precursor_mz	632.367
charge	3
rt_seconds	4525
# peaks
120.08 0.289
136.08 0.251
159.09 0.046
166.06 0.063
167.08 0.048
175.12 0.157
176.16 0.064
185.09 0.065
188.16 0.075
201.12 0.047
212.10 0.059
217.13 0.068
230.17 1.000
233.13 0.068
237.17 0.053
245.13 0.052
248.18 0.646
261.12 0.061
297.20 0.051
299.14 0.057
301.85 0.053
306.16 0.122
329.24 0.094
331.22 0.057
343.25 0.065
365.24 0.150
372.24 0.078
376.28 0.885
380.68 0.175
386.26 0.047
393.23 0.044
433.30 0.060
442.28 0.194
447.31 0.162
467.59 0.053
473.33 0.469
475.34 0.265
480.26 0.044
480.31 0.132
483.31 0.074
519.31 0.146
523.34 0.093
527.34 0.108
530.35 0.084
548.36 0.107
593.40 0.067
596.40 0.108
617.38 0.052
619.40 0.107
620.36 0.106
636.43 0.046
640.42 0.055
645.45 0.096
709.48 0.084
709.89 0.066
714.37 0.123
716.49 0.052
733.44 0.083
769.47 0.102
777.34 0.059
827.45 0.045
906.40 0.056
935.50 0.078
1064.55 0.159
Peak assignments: 230.17 tag ion | 376.28 y1 | 136.08 imm(Y) | 447.31 y2 | 1064.55 b8 | 365.24 a1 | 619.40 y4 | 548.36 y3 | 620.36 b4 | 530.35 y3-H2O | 733.44 b5 | 935.50 b7 | 393.23 b1
Candidate: [+229.1629]-YLGGISDELVATAK[+229.1629]
Estimated confidence: very high
Modifications: a TMT 6/10/11-plex tag on the N-terminus and a TMT 6/10/11-plex tag on K14; Chemical formula: C80[13C]8H145N17[15N]2O26; Theoretical neutral mass: 1894.0817 Da; Matched intensity: 38%; Bond coverage: 9 of 13; Measured neutral mass: 1894.079 Da

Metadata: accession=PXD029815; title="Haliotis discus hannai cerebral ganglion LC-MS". Organism: Haliotis discus hannai. Conditions of this sample: run type: fraction series; material: cerebral ganglion; time of day: 00:00 (group D) and 12:00 (group L) mixed in TMT set. Digest: trypsin. Note that the data were acquired on LTQ FT with HCD fragmentation.